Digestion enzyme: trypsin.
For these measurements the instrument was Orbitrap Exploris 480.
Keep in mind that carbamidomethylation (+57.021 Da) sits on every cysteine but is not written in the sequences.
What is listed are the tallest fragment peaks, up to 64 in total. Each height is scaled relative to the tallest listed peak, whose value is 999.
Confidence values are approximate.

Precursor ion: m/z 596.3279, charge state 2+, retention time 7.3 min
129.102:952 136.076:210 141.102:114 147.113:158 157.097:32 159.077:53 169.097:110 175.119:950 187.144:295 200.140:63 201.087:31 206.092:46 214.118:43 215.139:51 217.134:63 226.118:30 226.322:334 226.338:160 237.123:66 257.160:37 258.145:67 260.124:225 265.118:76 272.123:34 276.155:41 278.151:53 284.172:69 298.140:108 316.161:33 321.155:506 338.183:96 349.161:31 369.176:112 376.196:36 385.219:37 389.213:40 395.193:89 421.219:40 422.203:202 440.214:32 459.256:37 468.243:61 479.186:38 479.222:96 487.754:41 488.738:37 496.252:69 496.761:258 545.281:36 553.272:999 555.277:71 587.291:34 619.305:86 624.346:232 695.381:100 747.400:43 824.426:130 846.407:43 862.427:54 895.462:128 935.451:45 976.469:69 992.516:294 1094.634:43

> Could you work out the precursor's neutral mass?
The calculation (m/z − 1.00728) × 2 returns 1190.641 Da.

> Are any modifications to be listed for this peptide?
No, none.

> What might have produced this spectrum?
AKPAEAPATAHK
Estimated probability: 0.99
Close rivals: none

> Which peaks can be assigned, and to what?
129.102: y(1)-H2O; 992.516: y(10); 496.761: y(10)(2+); 624.346: y(6); 147.113: y(1); 824.426: y(8); 895.462: y(9); 695.381: y(7); 338.183: y(3)-NH3; 284.172: y(2); 200.140: b(2); 487.754: y(10)-H2O(2+)
Likely also present: TLNDKTENQK/2 at m/z 595.80, with 215.139: b(2); 389.213: y(3); 619.305: y(5); 747.400: y(6); 862.427: y(7); 976.469: y(8)